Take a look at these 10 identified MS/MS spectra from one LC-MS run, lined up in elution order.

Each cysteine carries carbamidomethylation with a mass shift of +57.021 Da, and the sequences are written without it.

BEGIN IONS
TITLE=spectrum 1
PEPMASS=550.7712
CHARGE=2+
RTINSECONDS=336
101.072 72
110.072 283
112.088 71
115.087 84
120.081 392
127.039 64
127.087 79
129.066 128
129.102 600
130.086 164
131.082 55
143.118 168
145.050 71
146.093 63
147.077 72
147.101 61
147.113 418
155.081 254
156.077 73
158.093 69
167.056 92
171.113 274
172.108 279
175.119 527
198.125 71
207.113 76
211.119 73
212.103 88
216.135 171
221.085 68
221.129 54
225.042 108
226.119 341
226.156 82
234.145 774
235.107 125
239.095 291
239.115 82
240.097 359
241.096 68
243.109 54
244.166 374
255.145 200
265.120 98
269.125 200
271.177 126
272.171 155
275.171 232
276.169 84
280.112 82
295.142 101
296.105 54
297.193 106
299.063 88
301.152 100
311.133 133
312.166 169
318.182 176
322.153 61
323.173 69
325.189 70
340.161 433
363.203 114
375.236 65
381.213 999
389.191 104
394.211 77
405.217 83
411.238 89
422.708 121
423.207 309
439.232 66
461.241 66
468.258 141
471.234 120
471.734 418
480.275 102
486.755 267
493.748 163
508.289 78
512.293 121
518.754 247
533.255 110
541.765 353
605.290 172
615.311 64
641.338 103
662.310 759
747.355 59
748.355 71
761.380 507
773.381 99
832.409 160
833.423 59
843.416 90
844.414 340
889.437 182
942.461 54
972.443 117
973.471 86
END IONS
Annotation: 147.113: y1; 275.171: y3; 461.241: y5; 605.290: y7; 662.310: y8; 761.380: y9; 832.409: y10; 889.437: y11; 493.748: y12^2; 212.103: b3; 269.125: b4; 340.161: b5; 439.232: b6; 129.102: y1-H2O; 130.086: y1-NH3; 322.153: b5-H2O; 312.166: a5; 411.238: a6; 541.765: precursor-H2O^2; 226.119: int(PGA); 301.152: int(VGGS); 325.189: int(PGAV)
ID: GGPGAVGGSGEGAK 99%
Chemical formula: C44H73N15O18
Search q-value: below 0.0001
Protein match: Calponin-homology (CH) domain-containing protein (CHLRE_10g418150v5, A0A2K3D8Z6)
Location: 170-183

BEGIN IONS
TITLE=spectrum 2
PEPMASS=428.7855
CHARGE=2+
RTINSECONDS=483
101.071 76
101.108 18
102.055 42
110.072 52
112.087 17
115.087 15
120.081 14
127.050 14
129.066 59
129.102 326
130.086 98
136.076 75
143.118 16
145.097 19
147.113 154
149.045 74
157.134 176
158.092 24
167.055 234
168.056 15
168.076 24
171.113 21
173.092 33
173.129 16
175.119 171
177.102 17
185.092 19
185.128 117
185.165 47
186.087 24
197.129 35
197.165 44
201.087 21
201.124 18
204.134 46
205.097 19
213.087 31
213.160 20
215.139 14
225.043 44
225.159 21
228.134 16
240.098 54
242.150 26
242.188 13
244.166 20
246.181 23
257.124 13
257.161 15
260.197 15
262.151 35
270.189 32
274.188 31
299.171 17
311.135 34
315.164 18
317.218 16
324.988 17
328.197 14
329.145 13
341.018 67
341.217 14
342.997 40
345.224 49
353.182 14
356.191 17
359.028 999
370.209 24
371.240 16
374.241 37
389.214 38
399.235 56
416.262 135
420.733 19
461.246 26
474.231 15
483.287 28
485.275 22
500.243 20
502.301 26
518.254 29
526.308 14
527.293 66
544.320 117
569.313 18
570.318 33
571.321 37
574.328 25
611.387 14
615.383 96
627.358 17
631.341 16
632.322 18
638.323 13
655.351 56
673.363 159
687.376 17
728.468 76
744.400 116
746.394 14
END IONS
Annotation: 147.113: y1; 246.181: y2; 317.218: y3; 374.241: y4; 502.301: y5; 615.383: y6; 728.468: y7; 242.188: b2; 611.387: b6; 129.102: y1-H2O; 130.086: y1-NH3; 485.275: y5-NH3; 225.159: b2-NH3; 101.108: a1; 101.071: Imm-Q
ID: KLLQGAVK 90%
Chemical formula: C39H73N11O10
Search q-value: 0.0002
Protein match: Flagellar associated protein (CHLRE_12g536600v5, A0A2K3D574)
Location: 29-36
Further peaks fit a co-eluting peptide: RLEQQLEGQGK, charge 3, m/z 429.23; its peaks: 204.134: y2; 389.214: y4; 399.235: b3; 518.254: y5; 527.293: b4; 631.341: y6; 655.351: b5

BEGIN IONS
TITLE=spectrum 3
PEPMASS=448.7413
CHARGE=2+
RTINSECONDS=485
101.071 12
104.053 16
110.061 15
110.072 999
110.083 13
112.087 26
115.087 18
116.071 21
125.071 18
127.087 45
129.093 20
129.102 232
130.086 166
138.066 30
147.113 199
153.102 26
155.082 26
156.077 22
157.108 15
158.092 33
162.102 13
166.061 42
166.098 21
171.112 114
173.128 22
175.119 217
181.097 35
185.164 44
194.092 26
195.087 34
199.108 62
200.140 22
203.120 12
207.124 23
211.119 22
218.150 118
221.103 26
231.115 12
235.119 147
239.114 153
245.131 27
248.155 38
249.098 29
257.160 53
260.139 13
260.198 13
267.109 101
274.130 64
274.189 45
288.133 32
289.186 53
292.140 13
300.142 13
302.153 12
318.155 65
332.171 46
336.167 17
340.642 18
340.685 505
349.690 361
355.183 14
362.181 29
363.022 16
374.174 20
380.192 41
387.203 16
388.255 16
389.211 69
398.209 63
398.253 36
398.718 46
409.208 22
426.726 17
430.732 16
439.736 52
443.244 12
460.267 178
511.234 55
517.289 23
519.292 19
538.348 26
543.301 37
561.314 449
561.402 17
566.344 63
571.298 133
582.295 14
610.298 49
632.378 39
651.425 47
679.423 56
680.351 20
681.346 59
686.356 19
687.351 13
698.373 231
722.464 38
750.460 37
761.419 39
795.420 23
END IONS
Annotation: 175.119: y1; 274.189: y2; 460.267: y3; 561.314: y4; 698.373: y5; 349.690: y5^2; 795.420: y6; 199.108: b2; 336.167: b3; 157.108: y1-H2O; 158.092: y1-NH3; 257.160: y2-NH3; 443.244: y3-NH3; 543.301: y4-H2O; 681.346: y5-NH3; 340.685: y5-H2O^2; 389.211: y6-H2O^2; 181.097: b2-H2O; 318.155: b3-H2O; 171.112: a2; 439.736: precursor-H2O^2; 207.124: int(PH-CO); 211.119: int(HT-CO); 221.103: int(HT-H2O); 235.119: int(PH); 239.114: int(HT); 260.139: int(TW-CO); 288.133: int(TW); 387.203: int(TWV); 110.072: Imm-H; 112.087: Imm-R-NH3
ID: TPHTWVR 99%
Chemical formula: C41H61N13O10
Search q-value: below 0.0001
Protein match: Tektin (CHLREDRAFT_24358, A8J8F6)
Location: 236-242

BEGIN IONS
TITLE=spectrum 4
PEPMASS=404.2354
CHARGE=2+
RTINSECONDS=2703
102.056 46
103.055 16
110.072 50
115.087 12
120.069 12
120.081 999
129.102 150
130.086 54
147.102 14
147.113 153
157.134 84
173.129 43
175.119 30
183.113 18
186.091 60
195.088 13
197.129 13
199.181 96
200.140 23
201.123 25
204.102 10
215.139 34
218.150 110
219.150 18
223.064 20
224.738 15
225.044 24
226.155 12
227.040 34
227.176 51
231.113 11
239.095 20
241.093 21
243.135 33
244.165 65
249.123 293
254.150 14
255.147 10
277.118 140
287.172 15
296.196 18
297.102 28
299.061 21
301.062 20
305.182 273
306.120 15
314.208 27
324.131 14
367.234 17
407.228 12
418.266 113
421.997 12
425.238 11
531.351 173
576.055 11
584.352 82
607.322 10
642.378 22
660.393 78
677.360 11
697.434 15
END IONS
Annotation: 147.113: y1; 218.150: y2; 305.182: y3; 418.266: y4; 531.351: y5; 660.393: y6; 277.118: b2; 129.102: y1-H2O; 130.086: y1-NH3; 200.140: y2-H2O; 201.123: y2-NH3; 287.172: y3-H2O; 642.378: y6-H2O; 249.123: a2; 199.181: int(II-CO); 215.139: int(EI-CO); 227.176: int(II); 243.135: int(EI); 296.196: int(IIS-H2O); 314.208: int(IIS); 102.056: Imm-E; 120.081: Imm-F
ID: FEIISAK 99%
Chemical formula: C38H62N8O11
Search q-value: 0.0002

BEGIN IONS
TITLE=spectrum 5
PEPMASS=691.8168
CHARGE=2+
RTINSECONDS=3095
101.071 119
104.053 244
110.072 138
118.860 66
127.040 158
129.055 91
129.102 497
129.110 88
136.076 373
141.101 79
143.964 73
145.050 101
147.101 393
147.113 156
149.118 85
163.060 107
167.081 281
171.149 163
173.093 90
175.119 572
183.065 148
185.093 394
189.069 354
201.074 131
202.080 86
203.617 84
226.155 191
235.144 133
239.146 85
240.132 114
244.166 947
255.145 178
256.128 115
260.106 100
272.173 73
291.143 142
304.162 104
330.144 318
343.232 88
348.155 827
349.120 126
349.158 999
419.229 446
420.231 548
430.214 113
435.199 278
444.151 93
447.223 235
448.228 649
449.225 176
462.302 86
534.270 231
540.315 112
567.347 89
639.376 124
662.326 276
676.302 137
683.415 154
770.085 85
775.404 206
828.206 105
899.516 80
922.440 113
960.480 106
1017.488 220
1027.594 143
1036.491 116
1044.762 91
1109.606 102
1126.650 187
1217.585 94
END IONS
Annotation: 175.119: y1; 304.162: y2; 435.199: y3; 534.270: y4; 662.326: y5; 775.404: y6; 922.440: y7; 1036.491: y8; 189.069: b2; 260.106: b3; 444.151: b5-NH3; 101.071: Imm-Q; 104.053: Imm-M
ID: MGASNM[Oxidation]LQVMER 99%
Chemical formula: C54H95N17O19S3
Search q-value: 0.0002

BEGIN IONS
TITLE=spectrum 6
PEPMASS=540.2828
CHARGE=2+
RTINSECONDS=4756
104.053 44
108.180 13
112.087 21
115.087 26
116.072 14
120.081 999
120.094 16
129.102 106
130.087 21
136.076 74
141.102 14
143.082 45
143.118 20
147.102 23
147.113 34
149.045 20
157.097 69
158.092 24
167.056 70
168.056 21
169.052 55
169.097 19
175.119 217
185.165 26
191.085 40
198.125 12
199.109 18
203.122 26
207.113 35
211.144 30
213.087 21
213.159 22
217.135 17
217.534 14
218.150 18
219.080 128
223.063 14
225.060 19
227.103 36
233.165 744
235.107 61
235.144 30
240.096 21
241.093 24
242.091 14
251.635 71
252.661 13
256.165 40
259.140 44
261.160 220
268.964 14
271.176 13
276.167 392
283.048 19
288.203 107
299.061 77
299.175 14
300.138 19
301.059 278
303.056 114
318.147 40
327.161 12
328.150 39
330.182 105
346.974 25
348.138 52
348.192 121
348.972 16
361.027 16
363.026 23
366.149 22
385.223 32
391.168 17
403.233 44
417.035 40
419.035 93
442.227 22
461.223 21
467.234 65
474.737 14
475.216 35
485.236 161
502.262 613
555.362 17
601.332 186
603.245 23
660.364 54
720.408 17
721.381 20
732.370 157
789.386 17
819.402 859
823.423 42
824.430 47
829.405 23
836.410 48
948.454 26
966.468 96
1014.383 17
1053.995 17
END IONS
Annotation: 175.119: y1; 276.167: y2; 502.262: y4; 251.635: y4^2; 601.332: y5; 732.370: y6; 819.402: y7; 966.468: y8; 261.160: b2; 348.192: b3; 158.092: y1-NH3; 259.140: y2-NH3; 485.236: y4-NH3; 948.454: y8-H2O; 474.737: y8-H2O^2; 330.182: b3-H2O; 461.223: b4-H2O; 233.165: a2; 191.085: int(SM-CO); 199.109: int(PE-CO); 207.113: int(FS-CO); 219.080: int(SM); 227.103: int(PE); 235.107: int(FS); 300.138: int(SMV-H2O); 318.147: int(SMV); 328.150: int(PET); 348.138: int(FSM-H2O); 366.149: int(FSM); 104.053: Imm-M; 112.087: Imm-R-NH3; 120.081: Imm-F
ID: LFSMVPETR 99%
Chemical formula: C48H78N12O14S
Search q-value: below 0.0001
Protein match: Cilia- and flagella-associated protein 69 ARM repeats domain-containing protein (CHLRE_03g168200v5, A0A2K3DWV9)
Location: 688-696

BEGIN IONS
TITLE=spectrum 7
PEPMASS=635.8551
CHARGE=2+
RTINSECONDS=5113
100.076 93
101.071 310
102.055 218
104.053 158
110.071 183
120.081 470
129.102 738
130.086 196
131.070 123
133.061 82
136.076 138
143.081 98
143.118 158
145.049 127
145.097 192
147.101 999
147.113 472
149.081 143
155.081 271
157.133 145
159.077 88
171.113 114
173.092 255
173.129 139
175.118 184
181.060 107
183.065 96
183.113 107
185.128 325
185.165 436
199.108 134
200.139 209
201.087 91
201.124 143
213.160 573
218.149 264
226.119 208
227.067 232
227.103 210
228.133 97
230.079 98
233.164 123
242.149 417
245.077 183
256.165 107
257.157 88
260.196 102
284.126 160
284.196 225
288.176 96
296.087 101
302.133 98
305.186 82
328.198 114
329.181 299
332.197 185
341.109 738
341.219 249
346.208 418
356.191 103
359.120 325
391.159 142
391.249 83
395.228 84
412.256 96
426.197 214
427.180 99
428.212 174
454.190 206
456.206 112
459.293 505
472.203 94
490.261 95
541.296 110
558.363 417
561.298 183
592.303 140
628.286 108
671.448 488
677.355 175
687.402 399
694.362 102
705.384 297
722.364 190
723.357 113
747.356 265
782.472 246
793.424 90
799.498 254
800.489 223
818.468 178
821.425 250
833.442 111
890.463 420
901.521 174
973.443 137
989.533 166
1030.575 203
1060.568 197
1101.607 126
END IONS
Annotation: 147.113: y1; 218.149: y2; 346.208: y3; 459.293: y4; 558.363: y5; 671.448: y6; 799.498: y7; 245.077: b2; 359.120: b3; 472.203: b4; 129.102: y1-H2O; 130.086: y1-NH3; 200.139: y2-H2O; 201.124: y2-NH3; 328.198: y3-H2O; 329.181: y3-NH3; 782.472: y7-NH3; 227.067: b2-H2O; 341.109: b3-H2O; 454.190: b4-H2O; 102.055: a1; 341.219: int(QLV); 356.191: int(NLQ); 412.256: int(VIQA); 101.071: Imm-Q
ID: EDNLQLVIQAK 99%
Chemical formula: C55H95N15O19
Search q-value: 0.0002
Protein match: Flagellar associated protein (CHLRE_12g536600v5, A0A2K3D574)
Location: 2061-2071

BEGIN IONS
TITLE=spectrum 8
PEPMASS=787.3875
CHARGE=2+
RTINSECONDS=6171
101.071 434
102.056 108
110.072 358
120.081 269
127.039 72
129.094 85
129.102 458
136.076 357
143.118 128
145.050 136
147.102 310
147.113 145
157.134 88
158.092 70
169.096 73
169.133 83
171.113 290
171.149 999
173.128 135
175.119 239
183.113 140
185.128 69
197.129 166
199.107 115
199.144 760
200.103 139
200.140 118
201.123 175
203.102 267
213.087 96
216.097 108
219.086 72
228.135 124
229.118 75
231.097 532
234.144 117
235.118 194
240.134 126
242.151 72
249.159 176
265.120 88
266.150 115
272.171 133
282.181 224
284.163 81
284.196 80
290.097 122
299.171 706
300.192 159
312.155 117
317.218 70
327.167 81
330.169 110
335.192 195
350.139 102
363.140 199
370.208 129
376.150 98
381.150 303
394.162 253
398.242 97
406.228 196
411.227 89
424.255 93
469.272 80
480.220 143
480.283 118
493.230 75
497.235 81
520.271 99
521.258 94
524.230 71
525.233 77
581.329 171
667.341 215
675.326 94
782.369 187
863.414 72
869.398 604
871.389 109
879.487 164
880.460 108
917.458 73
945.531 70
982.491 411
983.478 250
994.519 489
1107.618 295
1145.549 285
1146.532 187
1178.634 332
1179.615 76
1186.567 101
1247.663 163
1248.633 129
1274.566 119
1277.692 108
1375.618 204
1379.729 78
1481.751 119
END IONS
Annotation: 147.113: y1; 234.144: y2; 335.192: y3; 406.228: y4; 520.271: y5; 667.341: y6; 782.369: y7; 869.398: y8; 982.491: y9; 1145.549: y10; 1375.618: y12; 199.144: b2; 300.192: b3; 129.102: y1-H2O; 282.181: b3-H2O; 411.227: b4-H2O; 171.149: a2; 376.150: int(TEY-H2O); 394.162: int(TEY); 493.230: int(VTEY); 102.056: Imm-E; 120.081: Imm-F; 136.076: Imm-Y
ID: VVTEYLSDFNATSK 90%
Chemical formula: C70H108N16O25
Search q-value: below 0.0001

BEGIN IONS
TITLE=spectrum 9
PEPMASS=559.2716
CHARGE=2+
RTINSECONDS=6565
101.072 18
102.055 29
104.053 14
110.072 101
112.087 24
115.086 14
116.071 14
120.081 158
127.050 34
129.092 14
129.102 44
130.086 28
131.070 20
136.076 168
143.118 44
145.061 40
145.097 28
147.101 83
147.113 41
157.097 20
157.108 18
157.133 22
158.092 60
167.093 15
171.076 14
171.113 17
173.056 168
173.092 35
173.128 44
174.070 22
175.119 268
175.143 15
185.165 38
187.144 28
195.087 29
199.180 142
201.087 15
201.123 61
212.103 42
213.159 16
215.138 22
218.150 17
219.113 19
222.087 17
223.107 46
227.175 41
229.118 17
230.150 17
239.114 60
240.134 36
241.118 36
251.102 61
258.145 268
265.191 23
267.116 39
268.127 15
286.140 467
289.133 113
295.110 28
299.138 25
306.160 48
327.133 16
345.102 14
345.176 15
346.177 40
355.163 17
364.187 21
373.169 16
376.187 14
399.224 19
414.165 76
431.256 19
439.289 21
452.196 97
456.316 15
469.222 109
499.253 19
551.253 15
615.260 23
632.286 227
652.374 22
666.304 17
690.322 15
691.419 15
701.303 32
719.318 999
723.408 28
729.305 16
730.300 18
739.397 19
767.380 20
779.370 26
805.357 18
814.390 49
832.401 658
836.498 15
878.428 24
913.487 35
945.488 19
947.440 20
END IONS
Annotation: 175.119: y1; 306.160: y2; 469.222: y3; 632.286: y4; 719.318: y5; 832.401: y6; 945.488: y7; 173.056: b2; 286.140: b3; 399.224: b4; 157.108: y1-H2O; 158.092: y1-NH3; 289.133: y2-NH3; 452.196: y3-NH3; 615.260: y4-NH3; 701.303: y5-H2O; 814.390: y6-H2O; 268.127: b3-H2O; 145.061: a2; 258.145: a3; 143.118: int(GL-CO); 171.113: int(GL); 173.128: int(LS-CO); 199.180: int(LL-CO); 201.123: int(LS); 223.107: int(SY-CO); 227.175: int(LL); 251.102: int(SY); 267.116: int(YM-CO); 295.110: int(YM); 299.138: int(YY-CO); 327.133: int(YY); 346.177: int(LSY-H2O); 364.187: int(LSY); 414.165: int(SYY); 104.053: Imm-M; 112.087: Imm-R-NH3; 136.076: Imm-Y
ID: DGLLSYYMR 99%
Chemical formula: C50H76N12O15S
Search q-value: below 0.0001

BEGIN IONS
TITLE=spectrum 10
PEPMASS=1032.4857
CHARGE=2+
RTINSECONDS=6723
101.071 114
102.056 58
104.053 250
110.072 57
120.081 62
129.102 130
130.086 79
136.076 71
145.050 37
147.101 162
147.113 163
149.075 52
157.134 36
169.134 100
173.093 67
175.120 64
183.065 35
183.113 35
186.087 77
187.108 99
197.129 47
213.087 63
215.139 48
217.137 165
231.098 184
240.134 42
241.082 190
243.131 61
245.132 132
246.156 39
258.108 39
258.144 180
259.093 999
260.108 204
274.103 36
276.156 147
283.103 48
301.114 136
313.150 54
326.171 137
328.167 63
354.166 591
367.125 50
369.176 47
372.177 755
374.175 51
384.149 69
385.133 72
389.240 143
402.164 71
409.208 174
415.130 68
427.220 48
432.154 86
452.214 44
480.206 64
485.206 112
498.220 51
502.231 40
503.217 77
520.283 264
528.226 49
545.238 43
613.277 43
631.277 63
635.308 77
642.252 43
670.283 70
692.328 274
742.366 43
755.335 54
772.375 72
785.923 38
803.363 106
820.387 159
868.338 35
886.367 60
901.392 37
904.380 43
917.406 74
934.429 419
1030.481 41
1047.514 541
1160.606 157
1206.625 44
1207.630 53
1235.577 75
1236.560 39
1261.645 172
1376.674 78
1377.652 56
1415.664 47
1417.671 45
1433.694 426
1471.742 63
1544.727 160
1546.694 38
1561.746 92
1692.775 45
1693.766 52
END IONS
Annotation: 147.113: y1; 276.156: y2; 389.240: y3; 520.283: y4; 635.308: y5; 692.328: y6; 820.387: y7; 934.429: y8; 1047.514: y9; 1160.606: y10; 1261.645: y11; 1376.674: y12; 1433.694: y13; 1561.746: y14; 259.093: b2; 372.177: b3; 503.217: b4; 631.277: b5; 904.380: b8; 129.102: y1-H2O; 130.086: y1-NH3; 258.144: y2-H2O; 803.363: y7-NH3; 917.406: y8-NH3; 1030.481: y9-NH3; 1544.727: y14-NH3; 772.375: y14-H2O^2; 241.082: b2-H2O; 354.166: b3-H2O; 485.206: b4-H2O; 670.283: b6-H2O; 886.367: b8-H2O; 102.056: a1; 231.098: a2; 186.087: int(QG); 197.129: int(TI-H2O); 215.139: int(TI); 217.137: int(LM-CO); 245.132: int(LM); 260.108: int(MQ); 274.103: int(GDT); 301.114: int(QGD); 374.175: int(ELM); 402.164: int(QGDT); 432.154: int(MQGD); 502.231: int(ELMQ); 101.071: Imm-Q; 104.053: Imm-M
ID: EELMQGDTILNQGDMLEK 99%
Chemical formula: C85H142N22O33S2
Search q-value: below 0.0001
Protein match: cGMP-dependent protein kinase (CPKG1, Q695H0)
Location: 447-464

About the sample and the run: Sample organism: Chlamydomonas reinhardtii. Sample conditions: strain: 21gr (CC-1690, mt+); genotype: wild type; material: cilia. Digested with trypsin. MS/MS on Q Exactive HF, fragmentation by HCD.